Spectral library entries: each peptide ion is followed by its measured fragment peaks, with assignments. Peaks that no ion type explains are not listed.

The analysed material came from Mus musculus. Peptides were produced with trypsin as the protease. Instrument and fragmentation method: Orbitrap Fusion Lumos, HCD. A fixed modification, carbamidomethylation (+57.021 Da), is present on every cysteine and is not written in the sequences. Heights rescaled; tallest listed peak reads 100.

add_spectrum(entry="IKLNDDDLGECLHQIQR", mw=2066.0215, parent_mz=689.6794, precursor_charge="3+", mzs=[133.042,175.119,242.187,284.161,303.178,341.193,355.273,416.262,460.133,544.316,570.786,627.325,651.984,681.381,684.840,742.359,794.466,799.869,814.390,848.372,856.887,904.428,904.912,913.432,954.494,1140.552,1253.641], intensities=[4,22,29,6,17,13,10,17,7,31,11,18,53,40,7,16,14,11,6,12,49,10,11,100,14,26,11], assignment=["imm. C(cam)","y1","b2","b5-NH3(2+)","y2","y5(2+)","b3","y3","int(NDDD)","y4","y9(2+)","y10(2+)","y16(3+)","y5","y11(2+)","y12(2+)","y6","y13(2+)","b7","y14-NH3(2+)","y14(2+)","y15-H2O(2+)","y15-NH3(2+)","y15(2+)","y7","y9","y10"])
Confidence: secure, 99%

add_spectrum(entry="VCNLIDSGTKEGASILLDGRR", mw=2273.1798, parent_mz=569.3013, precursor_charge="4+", mzs=[133.043,173.129,175.119,183.113,194.625,199.181,200.139,201.123,227.175,228.134,232.112,260.106,275.081,341.220,374.148,388.165,388.240,438.921,487.237,491.613,491.947,520.622,529.310,558.964,565.051,565.298,593.833,596.658,599.330,600.316,634.354,657.881,672.367,708.404,725.711,736.917,771.429,771.916,780.429,828.938,829.436,837.943,885.480,886.472,894.483,951.029], intensities=[9,6,8,3,14,15,32,4,7,21,13,34,22,7,9,17,11,3,4,3,3,35,9,29,5,4,18,41,4,4,33,9,48,7,40,14,5,6,45,19,21,100,10,8,76,13], assignment=["imm. C(cam)","int(SI-CO)","y1","int(SI-H2O)","y3(2+)","int(LI-CO)","int(NL-CO)","int(SI)","int(LI)","int(NL)","a2","b2","int(CN)","int(NLI)","b3","int(CNL)","y3","y12(3+)","b4","y14(3+)","y14(3+)+i","y15(3+)","y10(2+)","y16(3+)","parent-NH3(4+)","parent-NH3(4+)+i","y11(2+)","y17(3+)","y5-NH3","b5","y18(3+)","y12(2+)","y19(3+)","y13(2+)","y20(3+)","y14(2+)","y15-H2O(2+)","y15-NH3(2+)","y15(2+)","y16-H2O(2+)","y16-NH3(2+)","y16(2+)","y17-H2O(2+)","b17(2+)","y17(2+)","y18(2+)"])
Confidence: secure, 99%

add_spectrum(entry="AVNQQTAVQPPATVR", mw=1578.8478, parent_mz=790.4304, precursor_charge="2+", mzs=[143.117,171.113,175.119,230.114,243.108,257.124,285.155,371.169,375.236,413.216,472.216,524.246,541.272,543.328,623.351,625.294,640.377,642.311,696.336,713.349,750.421,751.407,768.438,794.415,795.399,867.505,938.541,1039.590,1149.636,1167.647,1295.715], intensities=[5,5,10,2,17,3,8,5,3,6,3,4,6,4,5,5,100,5,4,6,3,9,38,4,3,27,29,47,4,25,4], assignment=["a2","b2","y1","int(QT)","int(NQ)","int(QQ)","b3","int(NQQ)","y3","b4","int(NQQT)","b5-NH3","b5","y5","y6-NH3","b6-NH3","y6","b6","b7-NH3","b7","y7-H2O","y7-NH3","y7","b8-H2O","b8-NH3","y8","y9","y10","y11-H2O","y11","y12"])
Confidence: secure, 99%